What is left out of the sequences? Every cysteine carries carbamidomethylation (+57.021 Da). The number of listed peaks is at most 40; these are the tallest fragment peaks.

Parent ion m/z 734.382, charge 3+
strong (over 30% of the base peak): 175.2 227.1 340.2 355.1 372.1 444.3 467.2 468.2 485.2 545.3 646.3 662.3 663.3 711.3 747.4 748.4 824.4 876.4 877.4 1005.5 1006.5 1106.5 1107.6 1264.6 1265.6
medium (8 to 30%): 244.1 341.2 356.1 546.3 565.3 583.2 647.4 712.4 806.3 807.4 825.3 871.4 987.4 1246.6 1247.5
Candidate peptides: {"QDQLPELIGTTEETTTGIVR": "very strong"}
Modified residues: none | Formula: C93H157N25O36 | Intensity explained: 67% | Cleavages seen: 14 of 19 | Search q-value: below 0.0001
Peak identities: 175.2 -> y1, 244.1 -> b2, 355.1 -> b3-NH3, 372.1 -> b3, 444.3 -> y4, 467.2 -> b4-H2O, 485.2 -> b4, 545.3 -> y5, 565.3 -> b5-NH3, 646.3 -> y6, 647.4 -> y6+i, 711.3 -> b6, 747.4 -> y7, 748.4 -> y7+i, 806.3 -> b7-H2O, 807.4 -> b7-NH3, 824.4 -> b7, 825.3 -> b7+i, 876.4 -> y8, 877.4 -> y8+i, 987.4 -> y9-H2O, 1005.5 -> y9, 1106.5 -> y10, 1246.6 -> y12-H2O, 1247.5 -> y12-NH3, 1264.6 -> y12

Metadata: The sample originates from Trichodesmium erythraeum IMS101. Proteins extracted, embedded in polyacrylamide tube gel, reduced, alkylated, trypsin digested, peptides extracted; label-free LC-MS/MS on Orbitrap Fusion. Conditions of this sample: strain: IMS101. Digested with trypsin. Run on Orbitrap Fusion. Fragments were measured at unit resolution, so match them within 0.5 m/z.